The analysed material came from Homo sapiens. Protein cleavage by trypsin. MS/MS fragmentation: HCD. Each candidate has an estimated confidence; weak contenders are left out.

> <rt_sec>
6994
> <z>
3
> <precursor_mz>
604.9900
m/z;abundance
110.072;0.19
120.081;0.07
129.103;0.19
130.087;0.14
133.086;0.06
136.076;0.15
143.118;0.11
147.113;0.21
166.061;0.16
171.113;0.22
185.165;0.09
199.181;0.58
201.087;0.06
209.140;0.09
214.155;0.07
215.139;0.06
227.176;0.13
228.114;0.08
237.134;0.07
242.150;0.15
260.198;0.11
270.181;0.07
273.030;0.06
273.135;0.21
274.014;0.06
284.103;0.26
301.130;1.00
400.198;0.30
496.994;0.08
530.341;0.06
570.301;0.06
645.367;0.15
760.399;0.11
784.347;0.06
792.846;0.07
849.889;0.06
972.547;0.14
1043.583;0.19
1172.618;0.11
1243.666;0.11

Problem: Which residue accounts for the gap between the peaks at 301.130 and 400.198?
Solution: A gap of 99.068 fits valine (V), residue mass 99.068.

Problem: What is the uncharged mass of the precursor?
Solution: By the relation M = (m/z − 1.00728) × 3, M is 1811.948 Da.

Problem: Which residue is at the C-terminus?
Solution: Lysine, written K.

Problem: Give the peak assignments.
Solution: 147.113 = y1 +K | 260.198 = y2 +L | 972.547 = y8 | 1043.583 = y9 +A | 1172.618 = y10 +E | 1243.666 = y11 +A | 301.130 = b2 +YH | 400.198 = b3 +V | 570.301 = b5 +AV | 129.103 = y1-H2O | 130.087 = y1-NH3 | 273.135 = a2 | 143.118 = internal VA-CO | 171.113 = internal VA | 201.087 = internal AE | 209.140 = internal HV-CO | 214.155 = internal QL-CO | 237.134 = internal HV | 242.150 = internal QL | 270.181 = internal VAV | 110.072 = immonium H | 136.076 = immonium Y

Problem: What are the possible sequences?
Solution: {"YHVAVAEAGELREQLK": "high"}